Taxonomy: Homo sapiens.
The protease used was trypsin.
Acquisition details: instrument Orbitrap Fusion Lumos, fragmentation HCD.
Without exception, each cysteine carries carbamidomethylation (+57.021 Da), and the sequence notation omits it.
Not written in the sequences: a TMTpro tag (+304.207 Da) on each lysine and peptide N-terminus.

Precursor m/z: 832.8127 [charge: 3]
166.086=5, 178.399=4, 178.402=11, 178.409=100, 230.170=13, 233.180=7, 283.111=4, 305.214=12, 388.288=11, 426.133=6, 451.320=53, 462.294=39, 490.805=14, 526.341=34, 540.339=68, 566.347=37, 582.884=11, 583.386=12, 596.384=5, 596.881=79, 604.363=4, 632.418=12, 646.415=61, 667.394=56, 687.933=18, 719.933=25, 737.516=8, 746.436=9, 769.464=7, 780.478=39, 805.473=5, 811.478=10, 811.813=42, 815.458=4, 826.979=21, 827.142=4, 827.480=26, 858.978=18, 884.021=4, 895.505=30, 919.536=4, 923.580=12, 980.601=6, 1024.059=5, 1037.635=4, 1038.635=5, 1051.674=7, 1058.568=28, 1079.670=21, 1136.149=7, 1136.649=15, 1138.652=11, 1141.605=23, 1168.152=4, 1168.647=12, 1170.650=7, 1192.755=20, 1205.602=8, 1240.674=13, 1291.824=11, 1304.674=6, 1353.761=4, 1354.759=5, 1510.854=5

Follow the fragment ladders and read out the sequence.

Converting the precursor at m/z 832.8127 (3+) to neutral mass gives 2495.416 Da.

With water plus a proton (19.018) as the starting point, the y ladder from the C-terminus reads:
y1 451.320: +432.302 = K(+304.21)
y2 566.347: +115.027 = D
y3 667.394: +101.047 = T
y4 780.478: +113.084 = L/I
y5 895.505: +115.027 = D
y6 1058.568: +163.063 = Y
y7 1205.602: +147.034 = M(+15.99)
y8 1304.674: +99.072 = V
Difference between MH+ and the last y ion: 1191.75 = a gap, not read here

b ladder, read from the N-terminal end, beginning with a proton (1.007):
b1 737.516: +736.509 = K(+304.21) with the terminal +304.21
b 923.580: +186.064 = a mass that would fit W, or A + D, or E + G
b 980.601: +57.021 = G
b 1079.670: +99.069 = V
b 1192.755: +113.085 = L/I
b 1291.824: +99.069 = V

From these steps alone: K[gap 186.064]GVLVM(+15.99)YDLTDK. L = Leu or Ile.

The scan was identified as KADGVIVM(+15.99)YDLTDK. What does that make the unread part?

AD weighs 186.064, for the gap of 186.064.
Calculated mass 2495.413 Da; observed 2495.416 Da.

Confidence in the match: 99%
Peak labels:
451.320  y1 +K
566.347  y2 +D
667.394  y3 +T
780.478  y4 +L
895.505  y5 +D
1058.568  y6 +Y
1205.602  y7 +M(+15.99)
1304.674  y8 +V
737.516  b1 +K
923.580  b3 +AD
462.294  b3 2+
980.601  b4 +G
490.805  b4 2+
1079.670  b5 +V
540.339  b5 2+
1192.755  b6 +I
596.881  b6 2+
1291.824  b7 +V
646.415  b7 2+
719.933  b8 2+ +M(+15.99)
858.978  b10 2+ +YD
1141.605  y7-CH4SO
1240.674  y8-CH4SO
1353.761  y9-CH4SO
1051.674  a5
811.478  precursor-CH4SO 3+
827.142  precursor-NH3 3+
426.133  int. M(+15.99)YD
305.214  cleaved tag
1354.759  y9-CH4SO M+1